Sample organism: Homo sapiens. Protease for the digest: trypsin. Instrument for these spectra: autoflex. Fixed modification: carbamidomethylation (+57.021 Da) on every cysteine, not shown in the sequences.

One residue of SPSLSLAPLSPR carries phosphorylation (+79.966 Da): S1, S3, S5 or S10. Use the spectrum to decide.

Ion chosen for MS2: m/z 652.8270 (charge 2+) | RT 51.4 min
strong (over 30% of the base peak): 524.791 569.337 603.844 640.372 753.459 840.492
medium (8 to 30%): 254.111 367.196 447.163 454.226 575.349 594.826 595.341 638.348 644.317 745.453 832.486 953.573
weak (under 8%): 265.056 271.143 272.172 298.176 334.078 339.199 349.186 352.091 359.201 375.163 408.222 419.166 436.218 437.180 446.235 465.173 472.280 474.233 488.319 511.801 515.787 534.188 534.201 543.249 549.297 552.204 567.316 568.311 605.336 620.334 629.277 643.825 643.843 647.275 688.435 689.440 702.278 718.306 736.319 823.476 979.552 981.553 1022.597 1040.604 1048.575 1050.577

When tested against b2 at 265.056 and y10 at 1040.604, the placement at S1 holds and the placement at S3 does not. ion(s): b3 at 352.091, y8 at 840.492 and y9 at 953.573 | fits: S1 | does not fit: S5. A fit to y5 at 569.337, y6 at 640.372 and y8 at 840.492 is obtained with S1 and not with S10. Site: S1. Peptide: S[+79.9663]PSLSLAPLSPR.

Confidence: 98%
Annotation:
b3-H3PO4: 254.111
b2: 265.056
y2: 272.172
PSL internal: 298.176
b3-H2O: 334.078
b3: 352.091
y3: 359.201
b4-H3PO4: 367.196
a4: 437.180
b4-H2O: 447.163
b5-H3PO4: 454.226
b4: 465.173
y4: 472.280
y10-H2O^2: 511.801
b5-H2O: 534.201
b5: 552.204
b6-H3PO4: 567.316
y5: 569.337
p-H3PO4^2: 603.844
b7-H3PO4: 638.348
y6: 640.372
p-H2O^2: 643.825
p-NH3^2: 644.317
b6-H2O: 647.275
b7-H2O: 718.306
b7: 736.319
y7: 753.459
y8: 840.492
y9: 953.573
y10-H2O: 1022.597
y10: 1040.604